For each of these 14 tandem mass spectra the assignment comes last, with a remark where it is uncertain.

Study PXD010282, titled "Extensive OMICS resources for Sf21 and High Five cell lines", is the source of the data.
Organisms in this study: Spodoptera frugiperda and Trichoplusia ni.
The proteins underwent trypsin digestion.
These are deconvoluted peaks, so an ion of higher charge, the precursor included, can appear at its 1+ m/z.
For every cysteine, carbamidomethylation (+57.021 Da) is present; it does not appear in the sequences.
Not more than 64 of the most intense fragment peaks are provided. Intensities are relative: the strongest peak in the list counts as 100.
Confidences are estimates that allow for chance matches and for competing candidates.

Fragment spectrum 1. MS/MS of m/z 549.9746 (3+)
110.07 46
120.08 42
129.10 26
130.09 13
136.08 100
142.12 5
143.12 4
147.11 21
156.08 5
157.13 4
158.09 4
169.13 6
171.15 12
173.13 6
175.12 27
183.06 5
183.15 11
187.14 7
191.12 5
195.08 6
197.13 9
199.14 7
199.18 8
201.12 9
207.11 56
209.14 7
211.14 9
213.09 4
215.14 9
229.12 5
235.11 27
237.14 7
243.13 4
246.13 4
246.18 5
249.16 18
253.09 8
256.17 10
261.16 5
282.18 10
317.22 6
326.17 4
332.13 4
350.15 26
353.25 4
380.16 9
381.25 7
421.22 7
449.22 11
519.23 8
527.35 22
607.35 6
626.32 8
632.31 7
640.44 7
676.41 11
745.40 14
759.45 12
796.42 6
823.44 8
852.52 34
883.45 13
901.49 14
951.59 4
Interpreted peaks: no ion series assigned
Peptide: not identified

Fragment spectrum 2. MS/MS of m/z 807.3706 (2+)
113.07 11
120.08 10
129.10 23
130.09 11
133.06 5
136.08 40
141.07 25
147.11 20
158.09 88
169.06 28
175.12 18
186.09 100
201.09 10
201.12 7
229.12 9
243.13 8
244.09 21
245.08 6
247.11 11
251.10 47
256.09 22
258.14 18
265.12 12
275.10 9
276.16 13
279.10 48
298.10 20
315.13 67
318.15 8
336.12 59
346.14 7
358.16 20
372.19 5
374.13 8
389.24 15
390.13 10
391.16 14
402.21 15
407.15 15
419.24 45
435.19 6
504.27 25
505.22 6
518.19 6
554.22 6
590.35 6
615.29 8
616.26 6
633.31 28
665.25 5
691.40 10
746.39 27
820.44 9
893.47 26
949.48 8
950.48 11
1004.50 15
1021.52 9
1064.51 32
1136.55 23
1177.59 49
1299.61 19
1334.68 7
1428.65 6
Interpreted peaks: 147.11: y1 +K; 276.16: y2 +E; 389.24: y3 +L; 504.27: y4 +D; 245.08: b2 +(ac)-SD; 129.10: y1-H2O; 130.09: y1-NH3; 258.14: y2-H2O; 390.13: b3-H2O; 120.08: immonium F; 136.08: immonium Y
Peptide: (ac)-SDYDLQFQADLEK
Match probability: 80%

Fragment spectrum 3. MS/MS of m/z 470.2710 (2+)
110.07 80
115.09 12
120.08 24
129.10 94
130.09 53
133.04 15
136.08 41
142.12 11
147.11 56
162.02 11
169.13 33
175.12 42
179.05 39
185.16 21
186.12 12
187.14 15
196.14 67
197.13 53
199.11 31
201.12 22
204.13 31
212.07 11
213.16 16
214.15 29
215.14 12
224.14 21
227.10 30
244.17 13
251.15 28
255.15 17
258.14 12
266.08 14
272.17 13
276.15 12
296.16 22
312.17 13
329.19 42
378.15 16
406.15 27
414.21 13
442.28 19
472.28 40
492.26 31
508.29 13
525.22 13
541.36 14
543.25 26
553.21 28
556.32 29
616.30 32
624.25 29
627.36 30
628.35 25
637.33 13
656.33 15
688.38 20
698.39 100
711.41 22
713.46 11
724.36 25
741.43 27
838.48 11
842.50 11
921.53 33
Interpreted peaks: 175.12: y1 +R; 272.17: y2 +P; 329.19: y3 +G; 442.28: y4 +L; 556.32: y5 +N; 627.36: y6 +A; 698.39: y7 +A; 255.15: y2-NH3; 312.17: y3-NH3; 224.14: b2-H2O; 296.16: b3-NH3; 214.15: a2
Peptide: QLAANLGPR
Match probability: 99%

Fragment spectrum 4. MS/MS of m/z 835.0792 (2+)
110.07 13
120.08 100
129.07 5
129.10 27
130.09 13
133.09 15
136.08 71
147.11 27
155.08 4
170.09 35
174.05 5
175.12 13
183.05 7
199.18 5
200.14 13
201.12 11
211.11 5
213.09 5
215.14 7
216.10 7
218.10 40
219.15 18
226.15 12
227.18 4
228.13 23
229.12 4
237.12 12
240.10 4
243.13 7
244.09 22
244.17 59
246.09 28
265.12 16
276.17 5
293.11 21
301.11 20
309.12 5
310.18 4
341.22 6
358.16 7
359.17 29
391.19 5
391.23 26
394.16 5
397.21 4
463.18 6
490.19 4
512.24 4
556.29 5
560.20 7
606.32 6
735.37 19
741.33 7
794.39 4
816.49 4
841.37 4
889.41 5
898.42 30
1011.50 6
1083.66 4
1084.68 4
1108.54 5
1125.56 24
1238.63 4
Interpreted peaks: no ion series assigned
Peptide: unknown

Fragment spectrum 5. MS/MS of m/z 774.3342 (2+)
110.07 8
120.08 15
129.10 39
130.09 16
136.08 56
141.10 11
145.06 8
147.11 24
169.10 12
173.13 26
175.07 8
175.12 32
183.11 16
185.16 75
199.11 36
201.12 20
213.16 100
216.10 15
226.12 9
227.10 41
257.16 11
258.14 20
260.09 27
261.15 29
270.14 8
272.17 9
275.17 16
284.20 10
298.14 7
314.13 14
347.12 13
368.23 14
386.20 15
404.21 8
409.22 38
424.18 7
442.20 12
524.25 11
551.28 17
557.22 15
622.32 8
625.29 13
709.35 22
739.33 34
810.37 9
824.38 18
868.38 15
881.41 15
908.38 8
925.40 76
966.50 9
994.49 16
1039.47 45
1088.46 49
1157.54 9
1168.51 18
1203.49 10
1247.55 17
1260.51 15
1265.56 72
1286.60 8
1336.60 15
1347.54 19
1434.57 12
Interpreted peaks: no ion series assigned
Peptide: no confident match

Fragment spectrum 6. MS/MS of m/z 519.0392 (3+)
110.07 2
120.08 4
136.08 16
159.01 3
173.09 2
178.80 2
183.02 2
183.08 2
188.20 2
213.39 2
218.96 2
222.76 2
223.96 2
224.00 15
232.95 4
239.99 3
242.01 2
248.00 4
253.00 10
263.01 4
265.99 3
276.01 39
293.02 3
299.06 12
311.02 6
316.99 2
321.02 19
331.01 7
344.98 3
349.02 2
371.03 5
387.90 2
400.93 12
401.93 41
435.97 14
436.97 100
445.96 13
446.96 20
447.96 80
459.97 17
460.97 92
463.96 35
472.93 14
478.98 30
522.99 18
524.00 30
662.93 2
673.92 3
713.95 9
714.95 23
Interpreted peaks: no ion series assigned
Peptide: no reliable match

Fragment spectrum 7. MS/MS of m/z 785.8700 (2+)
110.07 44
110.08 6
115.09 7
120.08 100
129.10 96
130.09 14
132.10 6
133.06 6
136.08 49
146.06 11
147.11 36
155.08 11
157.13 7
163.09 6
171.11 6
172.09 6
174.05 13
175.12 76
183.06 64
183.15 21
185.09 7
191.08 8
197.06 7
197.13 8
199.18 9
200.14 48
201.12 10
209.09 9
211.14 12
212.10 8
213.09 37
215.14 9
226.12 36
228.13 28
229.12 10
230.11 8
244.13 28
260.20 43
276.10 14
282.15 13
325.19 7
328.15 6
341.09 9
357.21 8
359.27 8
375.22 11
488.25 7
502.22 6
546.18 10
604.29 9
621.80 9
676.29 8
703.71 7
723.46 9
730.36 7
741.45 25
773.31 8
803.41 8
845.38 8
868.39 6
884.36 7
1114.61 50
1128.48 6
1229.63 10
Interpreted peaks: no ion series assigned
Peptide: unknown

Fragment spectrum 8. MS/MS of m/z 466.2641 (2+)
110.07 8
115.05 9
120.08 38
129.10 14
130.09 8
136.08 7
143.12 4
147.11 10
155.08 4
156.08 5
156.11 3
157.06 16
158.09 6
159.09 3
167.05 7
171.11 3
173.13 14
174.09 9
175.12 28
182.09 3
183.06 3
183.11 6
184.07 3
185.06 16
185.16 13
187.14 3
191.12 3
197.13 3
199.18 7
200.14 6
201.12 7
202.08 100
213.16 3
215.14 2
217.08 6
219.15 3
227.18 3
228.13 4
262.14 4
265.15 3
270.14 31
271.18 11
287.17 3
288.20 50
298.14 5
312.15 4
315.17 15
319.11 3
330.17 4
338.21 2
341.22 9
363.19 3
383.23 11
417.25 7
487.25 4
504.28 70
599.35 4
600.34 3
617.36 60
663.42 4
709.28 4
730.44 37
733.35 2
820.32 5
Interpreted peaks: 175.12: y1 +R; 288.20: y2 +I; 417.25: y3 +E; 504.28: y4 +S; 617.36: y5 +L; 730.44: y6 +L; 202.08: b2 +SN; 315.17: b3 +L; 158.09: y1-NH3; 271.18: y2-NH3; 487.25: y4-NH3; 599.35: y5-H2O; 600.34: y5-NH3; 184.07: b2-H2O; 185.06: b2-NH3; 298.14: b3-NH3; 174.09: a2; 287.17: a3; 173.13: internal-LS-CO; 183.11: internal-LS-H2O; 199.18: internal-LL-CO; 200.14: internal-NL-CO; 201.12: internal-LS; 217.08: internal-SE; 227.18: internal-LL; 228.13: internal-NL; 312.15: internal-LSE-H2O; 330.17: internal-LSE; 341.22: internal-NLL
Peptide: SNLLSEIR
Match probability: 98%

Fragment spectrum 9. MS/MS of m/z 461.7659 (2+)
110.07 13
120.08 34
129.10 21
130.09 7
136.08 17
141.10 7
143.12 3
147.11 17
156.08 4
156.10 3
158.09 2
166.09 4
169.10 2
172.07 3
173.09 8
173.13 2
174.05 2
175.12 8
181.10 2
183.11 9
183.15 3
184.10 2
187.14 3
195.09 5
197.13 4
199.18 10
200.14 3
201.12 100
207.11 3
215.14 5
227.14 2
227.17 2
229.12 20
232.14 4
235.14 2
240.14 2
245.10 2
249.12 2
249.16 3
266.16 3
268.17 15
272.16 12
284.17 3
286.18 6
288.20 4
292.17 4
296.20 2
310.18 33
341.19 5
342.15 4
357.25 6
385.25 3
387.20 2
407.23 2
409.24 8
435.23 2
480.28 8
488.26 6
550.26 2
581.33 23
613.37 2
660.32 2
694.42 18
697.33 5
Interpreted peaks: 147.11: y1 +K; 310.18: y2 +Y; 409.24: y3 +V; 480.28: y4 +A; 581.33: y5 +T; 694.42: y6 +I; 229.12: b2 +DL; 129.10: y1-H2O; 130.09: y1-NH3; 292.17: y2-H2O; 201.12: a2; 173.09: internal-TA; 187.14: internal-IT-CO; 197.13: internal-IT-H2O; 199.18: internal-LI-CO; 215.14: internal-IT; 227.17: internal-LI; 268.17: internal-ITA-H2O; 272.16: internal-TAV; 286.18: internal-ITA; 385.25: internal-ITAV; 136.08: immonium Y
Peptide: DLITAVYK
Match probability: 95%

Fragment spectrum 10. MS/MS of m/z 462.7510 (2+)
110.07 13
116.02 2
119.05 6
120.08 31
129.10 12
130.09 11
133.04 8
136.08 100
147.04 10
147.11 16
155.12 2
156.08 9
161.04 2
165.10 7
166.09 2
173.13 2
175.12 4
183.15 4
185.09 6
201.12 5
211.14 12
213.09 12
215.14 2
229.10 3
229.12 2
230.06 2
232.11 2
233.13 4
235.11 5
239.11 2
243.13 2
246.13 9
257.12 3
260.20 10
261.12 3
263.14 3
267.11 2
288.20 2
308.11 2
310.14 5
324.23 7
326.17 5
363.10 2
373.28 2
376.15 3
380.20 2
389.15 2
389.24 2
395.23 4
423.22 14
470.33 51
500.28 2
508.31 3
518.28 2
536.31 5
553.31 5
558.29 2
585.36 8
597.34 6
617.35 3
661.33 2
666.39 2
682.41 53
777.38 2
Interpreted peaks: no ion series assigned
Peptide: no confident match

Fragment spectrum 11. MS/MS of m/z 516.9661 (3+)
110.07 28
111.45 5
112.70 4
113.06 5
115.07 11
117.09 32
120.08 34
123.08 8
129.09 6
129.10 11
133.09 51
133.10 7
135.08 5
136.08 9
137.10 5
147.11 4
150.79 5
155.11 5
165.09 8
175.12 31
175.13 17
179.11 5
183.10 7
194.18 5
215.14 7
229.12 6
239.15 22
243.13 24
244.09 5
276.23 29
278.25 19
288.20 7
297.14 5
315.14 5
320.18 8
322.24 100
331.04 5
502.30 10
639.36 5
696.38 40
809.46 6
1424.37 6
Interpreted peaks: no ion series assigned
Peptide: none found

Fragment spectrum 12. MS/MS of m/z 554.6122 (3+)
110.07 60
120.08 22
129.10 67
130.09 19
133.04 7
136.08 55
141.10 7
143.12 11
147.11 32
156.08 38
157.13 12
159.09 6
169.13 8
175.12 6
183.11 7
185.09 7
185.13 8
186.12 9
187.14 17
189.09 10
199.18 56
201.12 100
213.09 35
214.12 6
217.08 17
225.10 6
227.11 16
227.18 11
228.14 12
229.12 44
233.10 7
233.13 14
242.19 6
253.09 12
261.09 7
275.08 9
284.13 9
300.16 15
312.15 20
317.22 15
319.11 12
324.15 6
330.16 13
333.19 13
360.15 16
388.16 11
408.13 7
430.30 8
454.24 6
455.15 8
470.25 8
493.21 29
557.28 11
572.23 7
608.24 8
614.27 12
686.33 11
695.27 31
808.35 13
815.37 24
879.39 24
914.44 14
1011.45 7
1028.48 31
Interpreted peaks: no ion series assigned
Peptide: unknown

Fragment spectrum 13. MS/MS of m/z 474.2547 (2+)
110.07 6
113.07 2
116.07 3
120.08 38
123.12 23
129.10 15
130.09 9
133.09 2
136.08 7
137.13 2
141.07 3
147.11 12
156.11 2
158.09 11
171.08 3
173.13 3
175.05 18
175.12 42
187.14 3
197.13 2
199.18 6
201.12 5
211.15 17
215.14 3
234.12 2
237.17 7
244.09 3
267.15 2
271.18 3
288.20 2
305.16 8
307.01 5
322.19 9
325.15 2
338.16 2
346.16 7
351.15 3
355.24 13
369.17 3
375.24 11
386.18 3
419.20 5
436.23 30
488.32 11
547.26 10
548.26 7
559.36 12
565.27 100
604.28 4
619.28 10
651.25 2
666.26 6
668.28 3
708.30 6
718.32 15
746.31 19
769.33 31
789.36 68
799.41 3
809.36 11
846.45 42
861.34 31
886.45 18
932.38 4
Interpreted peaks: no ion series assigned
Peptide: no peptide assigned

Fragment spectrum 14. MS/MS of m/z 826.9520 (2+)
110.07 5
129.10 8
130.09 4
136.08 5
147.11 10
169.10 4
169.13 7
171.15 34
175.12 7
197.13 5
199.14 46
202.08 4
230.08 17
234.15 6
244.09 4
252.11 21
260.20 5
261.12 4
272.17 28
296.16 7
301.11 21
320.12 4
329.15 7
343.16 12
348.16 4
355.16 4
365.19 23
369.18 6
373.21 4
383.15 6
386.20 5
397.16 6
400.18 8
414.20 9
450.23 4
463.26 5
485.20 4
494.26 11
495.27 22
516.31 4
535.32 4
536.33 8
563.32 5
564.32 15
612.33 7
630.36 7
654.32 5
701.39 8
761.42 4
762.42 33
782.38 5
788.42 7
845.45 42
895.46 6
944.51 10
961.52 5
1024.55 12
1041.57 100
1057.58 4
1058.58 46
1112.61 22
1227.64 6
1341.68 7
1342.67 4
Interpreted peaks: no ion series assigned
Peptide: none found